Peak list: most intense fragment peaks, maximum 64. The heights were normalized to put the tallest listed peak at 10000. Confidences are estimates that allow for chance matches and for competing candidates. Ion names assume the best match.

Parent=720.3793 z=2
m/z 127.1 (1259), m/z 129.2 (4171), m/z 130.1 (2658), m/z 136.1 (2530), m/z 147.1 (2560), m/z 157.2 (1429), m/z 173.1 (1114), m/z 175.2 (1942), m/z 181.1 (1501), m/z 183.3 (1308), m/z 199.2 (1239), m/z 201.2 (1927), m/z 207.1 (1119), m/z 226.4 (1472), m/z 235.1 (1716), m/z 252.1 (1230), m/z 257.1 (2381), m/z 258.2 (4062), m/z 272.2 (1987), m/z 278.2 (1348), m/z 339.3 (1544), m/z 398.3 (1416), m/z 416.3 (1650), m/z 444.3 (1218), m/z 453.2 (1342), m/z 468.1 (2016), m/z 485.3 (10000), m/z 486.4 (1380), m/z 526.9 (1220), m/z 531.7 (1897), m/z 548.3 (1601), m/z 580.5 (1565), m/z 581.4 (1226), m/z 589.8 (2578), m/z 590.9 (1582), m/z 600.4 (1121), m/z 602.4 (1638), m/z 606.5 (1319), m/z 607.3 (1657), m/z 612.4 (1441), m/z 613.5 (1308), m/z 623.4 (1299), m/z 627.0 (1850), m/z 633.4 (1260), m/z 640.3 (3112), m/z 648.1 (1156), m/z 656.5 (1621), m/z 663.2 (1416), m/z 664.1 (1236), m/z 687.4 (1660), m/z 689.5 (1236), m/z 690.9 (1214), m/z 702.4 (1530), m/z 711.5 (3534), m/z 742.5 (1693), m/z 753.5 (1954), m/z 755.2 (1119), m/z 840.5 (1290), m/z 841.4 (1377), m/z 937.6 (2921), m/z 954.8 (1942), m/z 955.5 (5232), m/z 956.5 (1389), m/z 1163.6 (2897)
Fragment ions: 147.1 -> y1; 600.4 -> y5; 687.4 -> y6; 937.6 -> y8; 201.2 -> b2; 640.3 -> b6; 753.5 -> b7; 840.5 -> b8; 955.5 -> b9; 129.2 -> y1-H2O; 258.2 -> y2-NH3; 183.3 -> b2-H2O; 173.1 -> a2; 485.3 -> y4 or b5-H2O; 711.5 -> parent-H2O 2+; 956.5 -> b9 M+1
Leading candidate: ISSTNHISDPLQK (99%)
PTMs: none
Formula: C61H102N18O22
Precursor mass error: +1.7 ppm
Intensity explained: 38%
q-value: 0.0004
Source protein: Membrane protein insertase YidC (yidC, P57131)
Residues: 473-485
Neutral mass: 1438.744 Da
Order taken from the database: I1-S2, S3-N5, P10-Q12

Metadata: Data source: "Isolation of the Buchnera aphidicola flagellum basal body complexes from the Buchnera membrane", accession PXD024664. The biological source of the sample is Buchnera aphidicola str. APS (Acyrthosiphon pisum). Buchnera cells isolated from pea aphids, lysed (lysozyme, EDTA, Triton, DNase), pH 10, 5000g spins, 30,000g pellet in TET buffer; SDS-PAGE bands excised; C18 nanoLC-MS/MS on Orbitrap Fusion, HCD; SEQUEST/Proteome Discoverer. Sample details: strain: APS (symbiont of Acyrthosiphon pisum); material: Buchnera cells isolated from pea aphids; host: Acyrthosiphon pisum line LSR1, 4th instar. Digestion enzyme: trypsin. Spectrometer: Orbitrap Fusion. MS2 resolution: low (0.5 m/z tolerance).